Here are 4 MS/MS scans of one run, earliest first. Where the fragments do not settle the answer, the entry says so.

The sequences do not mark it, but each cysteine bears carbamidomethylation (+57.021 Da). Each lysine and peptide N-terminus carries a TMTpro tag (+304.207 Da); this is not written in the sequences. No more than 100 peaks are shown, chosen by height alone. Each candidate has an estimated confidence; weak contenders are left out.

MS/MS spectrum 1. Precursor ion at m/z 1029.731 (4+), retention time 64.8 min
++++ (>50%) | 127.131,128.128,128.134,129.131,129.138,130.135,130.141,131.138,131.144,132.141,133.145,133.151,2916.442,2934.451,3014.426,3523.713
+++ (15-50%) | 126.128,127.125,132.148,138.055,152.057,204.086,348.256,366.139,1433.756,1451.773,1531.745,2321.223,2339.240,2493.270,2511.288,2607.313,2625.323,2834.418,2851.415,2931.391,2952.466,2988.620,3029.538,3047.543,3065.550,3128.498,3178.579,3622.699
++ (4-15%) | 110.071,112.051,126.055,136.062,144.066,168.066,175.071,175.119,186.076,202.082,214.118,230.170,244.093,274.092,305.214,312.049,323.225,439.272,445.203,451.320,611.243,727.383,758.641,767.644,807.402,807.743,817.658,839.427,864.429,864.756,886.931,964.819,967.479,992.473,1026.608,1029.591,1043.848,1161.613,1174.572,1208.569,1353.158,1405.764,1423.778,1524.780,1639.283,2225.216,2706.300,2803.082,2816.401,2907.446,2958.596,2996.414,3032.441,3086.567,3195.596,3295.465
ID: SKSDNS(ph)SHPQKDDGDNPETIMSSGNVNSSS via the M+2 peak (prob. 50%); else SKSDNSS(ph)HPQKDDGDNPETIMSSGNVNSSS via the M+2 peak (prob. 25%); else other (prob. 25%)
Precursor neutral mass: 4114.895 Da (M+2 peak)
Ions assigned under the best match: 110.071 = immonium H | 126.128 = reporter ion | 127.125 = reporter ion | 127.131 = reporter ion | 128.128 = reporter ion | 128.134 = reporter ion | 129.131 = reporter ion | 129.138 = reporter ion | 130.135 = reporter ion | 130.141 = reporter ion | 131.138 = reporter ion | 131.144 = reporter ion | 132.141 = reporter ion | 132.148 = reporter ion | 133.145 = reporter ion | 133.151 = reporter ion | 175.071 = y2-H2O | 305.214 = tag ion | 864.429 = b15 3+ | 864.756 = b15 3+ 13C | 1026.608 = b4 | 1353.158 = b16 2+ | 1433.756 = b8-H3PO4 | 1531.745 = b8 | 2321.223 = b13-H3PO4 | 2493.270 = b15-H3PO4 | 2607.313 = b16-H3PO4 | 2931.391 = b18 | 2934.451 = b19-H3PO4 | 3014.426 = b19-H2O | 3032.441 = b19 | 3047.543 = b20-H3PO4 | 3128.498 = b20-NH3 | 3178.579 = b21-H3PO4 | 3523.713 = b25-H3PO4

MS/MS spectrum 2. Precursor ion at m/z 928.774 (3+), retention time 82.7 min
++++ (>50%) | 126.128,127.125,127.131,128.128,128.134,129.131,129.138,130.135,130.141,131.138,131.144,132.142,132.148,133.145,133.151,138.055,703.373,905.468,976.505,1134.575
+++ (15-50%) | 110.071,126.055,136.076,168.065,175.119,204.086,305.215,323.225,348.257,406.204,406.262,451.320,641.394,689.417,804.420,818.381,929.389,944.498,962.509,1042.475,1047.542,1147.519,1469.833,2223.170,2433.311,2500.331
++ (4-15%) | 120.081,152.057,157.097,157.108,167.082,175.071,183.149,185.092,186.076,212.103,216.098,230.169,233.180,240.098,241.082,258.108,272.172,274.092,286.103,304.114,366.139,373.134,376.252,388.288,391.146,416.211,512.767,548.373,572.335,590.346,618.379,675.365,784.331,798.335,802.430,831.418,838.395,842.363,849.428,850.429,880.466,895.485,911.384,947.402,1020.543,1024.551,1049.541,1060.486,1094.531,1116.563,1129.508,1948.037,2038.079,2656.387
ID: AES(ph)TSSISSTN(deam)SLSAATTPTVGSSR (prob. 85%); else other (prob. 15%)
Modified residues: phosphorylation on S3 and deamidation on N11; Cleavages seen: 12 of 24; Precursor neutral mass: 2783.300 Da
Ions assigned: 126.128 = reporter ion | 127.125 = reporter ion | 127.131 = reporter ion | 128.128 = reporter ion | 128.134 = reporter ion | 129.131 = reporter ion | 129.138 = reporter ion | 130.135 = reporter ion | 130.141 = reporter ion | 131.138 = reporter ion | 131.144 = reporter ion | 132.142 = reporter ion | 132.148 = reporter ion | 133.145 = reporter ion | 133.151 = reporter ion | 157.097 = int(VG) | 157.108 = y1-H2O | 175.071 = int(SS) | 175.119 = y1 | 286.103 = int(STN(deam)-H2O) | 304.114 = int(STN(deam)) | 305.215 = tag ion | 348.257 = a1 | 376.252 = b1 | 391.146 = int(SSTN(deam)) | 406.204 = y4 | 675.365 = b4-H3PO4 | 703.373 = y7 | 804.420 = y8 | 842.363 = b5-H2O | 849.428 = b6-H3PO4 | 850.429 = b6-H3PO4 13C | 905.468 = y9 | 947.402 = b6 | 962.509 = b7-H3PO4 | 976.505 = y10 | 1042.475 = b7-H2O | 1047.542 = y11 | 1049.541 = b8-H3PO4 | 1060.486 = b7 | 1116.563 = y12-H2O | 1129.508 = b8-H2O | 1134.575 = y12 | 1147.519 = b8

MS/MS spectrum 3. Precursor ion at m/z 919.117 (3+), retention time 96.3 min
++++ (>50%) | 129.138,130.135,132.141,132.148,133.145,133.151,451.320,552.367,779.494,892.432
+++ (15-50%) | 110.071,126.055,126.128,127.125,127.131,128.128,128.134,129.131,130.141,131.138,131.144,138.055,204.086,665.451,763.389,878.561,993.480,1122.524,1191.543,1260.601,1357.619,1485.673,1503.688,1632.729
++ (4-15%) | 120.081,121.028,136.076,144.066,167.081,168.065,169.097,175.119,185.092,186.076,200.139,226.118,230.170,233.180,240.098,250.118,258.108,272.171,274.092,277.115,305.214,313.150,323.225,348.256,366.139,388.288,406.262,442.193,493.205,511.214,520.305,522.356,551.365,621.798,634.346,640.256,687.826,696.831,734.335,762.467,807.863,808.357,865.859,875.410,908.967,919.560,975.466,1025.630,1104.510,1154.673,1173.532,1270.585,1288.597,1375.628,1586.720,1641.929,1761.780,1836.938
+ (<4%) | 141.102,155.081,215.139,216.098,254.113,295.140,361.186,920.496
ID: TNNEETES(ph)PSQEFVNITK (prob. 95%)
Modified residues: phosphorylation on S8; Cleavages seen: 14 of 17; Precursor neutral mass: 2754.329 Da
Ions assigned: 120.081 = immonium F | 126.128 = reporter ion | 127.125 = reporter ion | 127.131 = reporter ion | 128.128 = reporter ion | 128.134 = reporter ion | 129.131 = reporter ion | 129.138 = reporter ion | 130.135 = reporter ion | 130.141 = reporter ion | 131.138 = reporter ion | 131.144 = reporter ion | 132.141 = reporter ion | 132.148 = reporter ion | 133.145 = reporter ion | 133.151 = reporter ion | 167.081 = int(PS-H2O) | 185.092 = int(PS) | 215.139 = int(IT) | 216.098 = int(SQ) | 240.098 = int(QE-H2O) | 258.108 = int(QE) | 277.115 = int(EF) | 295.140 = int(PSQ-H2O) | 305.214 = tag ion | 313.150 = int(PSQ) | 361.186 = int(FVN) | 406.262 = b1 | 442.193 = int(PSQE) | 451.320 = y1 | 520.305 = b2 | 552.367 = y2 | 634.346 = b3 | 665.451 = y3 | 762.467 = y4-NH3 | 763.389 = b4 | 779.494 = y4 | 875.410 = b5-NH3 | 878.561 = y5 | 892.432 = b5 | 975.466 = b6-H2O | 993.480 = b6 | 1025.630 = y6 | 1104.510 = b7-H2O | 1122.524 = b7 | 1154.673 = y7 | 1191.543 = b8-H3PO4 | 1288.597 = b9-H3PO4 | 1375.628 = b10-H3PO4 | 1503.688 = b11-H3PO4 | 1632.729 = b12-H3PO4

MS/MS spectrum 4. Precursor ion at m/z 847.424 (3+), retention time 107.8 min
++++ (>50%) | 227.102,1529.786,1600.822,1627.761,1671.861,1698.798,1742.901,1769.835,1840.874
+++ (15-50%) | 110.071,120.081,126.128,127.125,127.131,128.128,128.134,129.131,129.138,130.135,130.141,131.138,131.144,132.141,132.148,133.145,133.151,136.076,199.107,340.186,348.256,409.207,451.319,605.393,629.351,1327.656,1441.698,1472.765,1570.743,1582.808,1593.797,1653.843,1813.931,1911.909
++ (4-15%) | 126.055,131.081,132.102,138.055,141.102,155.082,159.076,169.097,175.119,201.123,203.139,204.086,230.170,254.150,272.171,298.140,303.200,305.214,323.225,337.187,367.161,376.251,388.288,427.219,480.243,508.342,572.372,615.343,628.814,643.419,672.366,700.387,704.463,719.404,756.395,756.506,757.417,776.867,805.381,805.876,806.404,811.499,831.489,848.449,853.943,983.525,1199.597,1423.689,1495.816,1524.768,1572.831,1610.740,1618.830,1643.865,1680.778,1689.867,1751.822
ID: RLS(ph)LESEGANEGAAAAPELSAL (prob. 90%); else RLSLES(ph)EGANEGAAAAPELSAL (prob. 10%)
Modified residues: phosphorylation on S3; Cleavages seen: 12 of 21; Precursor neutral mass: 2539.250 Da
Ions assigned under the best match: 126.128 = reporter ion | 127.125 = reporter ion | 127.131 = reporter ion | 128.128 = reporter ion | 128.134 = reporter ion | 129.131 = reporter ion | 129.138 = reporter ion | 130.135 = reporter ion | 130.141 = reporter ion | 131.081 = int(SA-CO) | 131.138 = reporter ion | 131.144 = reporter ion | 132.141 = reporter ion | 132.148 = reporter ion | 133.145 = reporter ion | 133.151 = reporter ion | 141.102 = int(AP-CO) | 159.076 = int(SA) | 169.097 = int(AP) | 199.107 = int(PE-CO) | 201.123 = int(LS) | 203.139 = y2 | 227.102 = int(PE) | 298.140 = int(APE) | 305.214 = tag ion | 340.186 = int(PEL) | 427.219 = int(PELS) | 615.343 = b9-H3PO4 2+ | 628.814 = b8 2+ | 629.351 = y6 | 643.419 = b3-H3PO4 | 672.366 = b10-H3PO4 2+ | 700.387 = y7 | 756.506 = b4-H3PO4 | 776.867 = b11-H2O 2+ | 805.381 = b12-H2O 2+ | 805.876 = b12-NH3 2+ | 983.525 = b5 | 1199.597 = b7 | 1327.656 = b9 | 1423.689 = b10-H2O | 1441.698 = b10 | 1472.765 = b11-H3PO4 | 1529.786 = b12-H3PO4 | 1570.743 = b11 | 1600.822 = b13-H3PO4 | 1610.740 = b12-NH3 | 1627.761 = b12 | 1671.861 = b14-H3PO4 | 1680.778 = b13-H2O | 1698.798 = b13 | 1742.901 = b15-H3PO4 | 1751.822 = b14-H2O | 1769.835 = b14 | 1813.931 = b16-H3PO4 | 1840.874 = b15 | 1911.909 = b16

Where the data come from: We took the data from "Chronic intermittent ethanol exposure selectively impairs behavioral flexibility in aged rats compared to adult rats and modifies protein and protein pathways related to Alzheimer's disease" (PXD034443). The sample is from Rattus norvegicus. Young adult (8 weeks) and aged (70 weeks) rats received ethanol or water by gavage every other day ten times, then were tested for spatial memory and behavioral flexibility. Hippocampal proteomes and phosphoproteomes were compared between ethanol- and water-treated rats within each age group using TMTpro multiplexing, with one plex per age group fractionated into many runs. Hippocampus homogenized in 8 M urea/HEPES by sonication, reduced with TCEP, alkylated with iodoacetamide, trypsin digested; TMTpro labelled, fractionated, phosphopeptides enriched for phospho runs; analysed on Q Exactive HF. Sample conditions: material: hippocampus; time: aged (70 weeks old at start); extract: phosphopeptide enrichment; tmt mix: ethanol gavage and water gavage rats; fraction: 5. The peptides result from digestion with trypsin. Which instrument? Q Exactive HF.